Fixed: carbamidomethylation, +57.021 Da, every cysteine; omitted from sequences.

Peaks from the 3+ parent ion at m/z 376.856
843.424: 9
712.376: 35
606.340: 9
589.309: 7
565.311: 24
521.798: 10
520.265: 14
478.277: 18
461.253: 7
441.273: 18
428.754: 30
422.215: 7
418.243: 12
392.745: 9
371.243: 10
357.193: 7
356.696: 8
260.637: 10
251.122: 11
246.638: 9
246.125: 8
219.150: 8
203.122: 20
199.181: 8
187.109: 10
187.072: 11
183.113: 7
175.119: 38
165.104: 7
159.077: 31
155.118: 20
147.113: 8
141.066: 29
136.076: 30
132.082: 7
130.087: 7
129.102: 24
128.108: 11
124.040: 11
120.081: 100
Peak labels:
- y1+ +R, 175.119
- y3+ +KD, 418.243
- y4+ +F, 565.311
- y5+ +F, 712.376
- y5++, 356.696
- y6+ +M, 843.424
- y6++, 422.215
- b2+ +GE, 187.072
- a2+, 159.077
- immonium F, 120.081
Peptide matches: {"GEVMFFKDR": 0.99}
Formula: C51H77N13O14S; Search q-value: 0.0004; Protein match: Interstitial collagenase (MMP1, P03956); Position in protein: 292-300; Measured neutral mass: 1127.546 Da

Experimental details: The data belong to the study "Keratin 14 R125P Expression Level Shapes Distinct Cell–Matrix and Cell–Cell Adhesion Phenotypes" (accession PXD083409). The origin of the sample is Homo sapiens. Conditions of this sample: material: integrin adhesion complexes from keratinocytes; time: 72 h culture; extract: DTBP-crosslinked integrin adhesion complex isolation, in-gel trypsin digestion. Proteins were cut into peptides with trypsin. The measurements were made on Q Exactive HF.